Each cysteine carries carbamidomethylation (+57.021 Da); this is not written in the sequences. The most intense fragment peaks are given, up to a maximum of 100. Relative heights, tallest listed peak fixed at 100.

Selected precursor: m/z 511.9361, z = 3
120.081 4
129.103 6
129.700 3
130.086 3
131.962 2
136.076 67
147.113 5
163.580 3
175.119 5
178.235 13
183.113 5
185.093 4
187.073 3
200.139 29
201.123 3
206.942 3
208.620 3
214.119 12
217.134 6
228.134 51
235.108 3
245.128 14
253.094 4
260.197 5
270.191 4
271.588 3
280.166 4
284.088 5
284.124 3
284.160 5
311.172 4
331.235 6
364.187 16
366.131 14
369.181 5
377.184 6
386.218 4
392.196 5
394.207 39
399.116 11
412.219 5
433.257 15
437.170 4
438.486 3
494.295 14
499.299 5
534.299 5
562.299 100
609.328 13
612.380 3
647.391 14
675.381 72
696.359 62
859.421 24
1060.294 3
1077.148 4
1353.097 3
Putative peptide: RIYELYSDYALK
How sure: secure, 99%
Not ruled out: nothing close
Modifications: none; Calculated monoisotopic mass: 1532.7875 Da; Mass error: -0.7 ppm; Share of listed intensity explained: 62%; Measured neutral mass: 1532.786 Da
Labelled peaks:
- y1-H2O, 129.10
- y1-NH3, 130.09
- Imm-Y, 136.08
- y1, 147.11
- b3-NH3^2+, 208.62
- b3^2+, 217.13
- internal YA, 235.11
- y2, 260.20
- b2, 270.19
- y3, 331.24
- internal LYS, 364.19
- internal YSD, 366.13
- b3, 433.26
- internal SDYA, 437.17
- y4, 494.30
- b4, 562.30
- y5, 609.33
- a5, 647.39
- b5, 675.38
- y6, 696.36
- y7, 859.42

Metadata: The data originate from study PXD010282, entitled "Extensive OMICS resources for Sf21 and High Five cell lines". Species listed for the study: Spodoptera frugiperda and Trichoplusia ni. The sample: strain: High Five; material: cells; extract: tryptic peptides, high pH reversed-phase prefractionated; method: MaxQuant Andromeda peak list, HCD FTMS. Digest: trypsin. Fragment peaks have been charge-reduced to 1+ wherever their charge could be determined.